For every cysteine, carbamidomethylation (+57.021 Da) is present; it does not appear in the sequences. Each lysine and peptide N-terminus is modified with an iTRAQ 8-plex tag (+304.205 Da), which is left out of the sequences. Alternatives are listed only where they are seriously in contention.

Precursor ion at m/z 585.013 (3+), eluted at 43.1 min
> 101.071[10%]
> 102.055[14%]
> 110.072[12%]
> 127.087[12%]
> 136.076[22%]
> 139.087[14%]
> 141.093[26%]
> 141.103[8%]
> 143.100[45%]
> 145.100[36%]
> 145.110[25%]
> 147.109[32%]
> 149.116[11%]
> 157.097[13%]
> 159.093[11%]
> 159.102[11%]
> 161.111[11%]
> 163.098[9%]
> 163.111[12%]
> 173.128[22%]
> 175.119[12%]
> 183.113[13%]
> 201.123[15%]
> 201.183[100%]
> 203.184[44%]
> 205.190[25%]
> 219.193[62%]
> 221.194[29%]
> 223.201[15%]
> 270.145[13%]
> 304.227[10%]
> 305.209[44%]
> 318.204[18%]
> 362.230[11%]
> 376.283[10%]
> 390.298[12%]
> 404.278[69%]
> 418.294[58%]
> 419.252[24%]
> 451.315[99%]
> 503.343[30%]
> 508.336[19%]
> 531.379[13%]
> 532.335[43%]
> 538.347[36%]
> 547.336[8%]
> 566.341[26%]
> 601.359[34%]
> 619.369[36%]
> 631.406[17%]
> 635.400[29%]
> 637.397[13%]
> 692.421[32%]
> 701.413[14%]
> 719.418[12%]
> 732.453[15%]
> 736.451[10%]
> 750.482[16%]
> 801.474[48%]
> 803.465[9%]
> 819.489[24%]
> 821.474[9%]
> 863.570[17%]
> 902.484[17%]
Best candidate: GGLSLSIEGPSK (99%)
Molecular formula: C63[13C]14H133N19[15N]2O24 | Calculated mass: 1752.0243 Da | Matched intensity: 32% | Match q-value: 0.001 | Protein match: Filamin-A (FLNA, P21333) | Position in protein: 2078-2089 | Protein's organism: Homo sapiens | Observed mass: 1752.017 Da
Labelled peaks:
  451.32 y1
  801.47 b6-18
  305.21 intact tag
  532.34 b3
  619.37 b4
  538.35 y2
  601.36 b4-18
  692.42 y4
  635.40 y3
  419.25 b2
  819.49 b6
  318.20 y3(2+)
  732.45 b5
  102.06 imm E
  362.23 b1

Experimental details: This one is from Homo sapiens. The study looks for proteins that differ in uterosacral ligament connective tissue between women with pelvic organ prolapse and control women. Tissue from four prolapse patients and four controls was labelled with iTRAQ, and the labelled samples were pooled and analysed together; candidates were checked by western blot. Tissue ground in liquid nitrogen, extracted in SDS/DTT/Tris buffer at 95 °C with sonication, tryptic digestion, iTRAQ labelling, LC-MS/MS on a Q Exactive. Conditions of this sample: material: uterosacral ligament connective tissue. Proteins were proteolysed with trypsin. Spectra from Q Exactive.